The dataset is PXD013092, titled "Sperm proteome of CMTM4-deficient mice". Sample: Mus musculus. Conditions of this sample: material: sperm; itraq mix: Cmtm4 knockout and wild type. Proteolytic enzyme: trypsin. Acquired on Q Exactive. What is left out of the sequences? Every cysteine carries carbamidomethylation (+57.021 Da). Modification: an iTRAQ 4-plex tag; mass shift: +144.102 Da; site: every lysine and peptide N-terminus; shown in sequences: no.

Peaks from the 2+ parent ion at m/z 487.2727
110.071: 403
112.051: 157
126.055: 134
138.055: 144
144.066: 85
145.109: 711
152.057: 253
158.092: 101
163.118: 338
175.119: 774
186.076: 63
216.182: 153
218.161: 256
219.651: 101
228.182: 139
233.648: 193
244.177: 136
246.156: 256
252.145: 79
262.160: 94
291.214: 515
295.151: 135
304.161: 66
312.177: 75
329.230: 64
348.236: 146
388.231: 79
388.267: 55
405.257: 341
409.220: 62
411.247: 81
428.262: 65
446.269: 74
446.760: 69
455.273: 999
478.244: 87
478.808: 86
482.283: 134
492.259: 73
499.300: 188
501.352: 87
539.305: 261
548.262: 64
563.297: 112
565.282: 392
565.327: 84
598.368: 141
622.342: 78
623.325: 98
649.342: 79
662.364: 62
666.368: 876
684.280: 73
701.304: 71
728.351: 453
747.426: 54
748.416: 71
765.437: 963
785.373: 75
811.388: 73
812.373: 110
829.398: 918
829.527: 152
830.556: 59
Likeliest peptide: VTM[Oxidation]AVHR - firm
Molecular formula: C38[13C]3H72N13[15N]O11S
Precursor mass error: +1.2 ppm
Matched intensity: 39%
Bond coverage: 5 of 6
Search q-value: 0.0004
Protein: Serine (or cysteine) peptidase inhibitor, clade A (alpha-1 antiproteinase, antitrypsin), member 16 (Serpina16, D3Z660)
Residues: 346-352
Taxon: Mus musculus
Residues whose order the peaks leave open: T2-M3
Peak assignments: 455.273 [p-CH4SO²⁺], 666.368 [y6-CH4SO], 175.119 [y1], 145.109 [cleaved tag], 110.071 [immonium H], 499.300 [b4-CH4SO], 216.182 [a1], 598.368 [b5-CH4SO], 244.177 [b1], 295.151 [y2-NH3], 482.283 [y4], 563.297 [b4], 158.092 [y1-NH3], 411.247 [y3], 312.177 [y2], 492.259 [b3], 428.262 [b3-CH4SO], 662.364 [b5]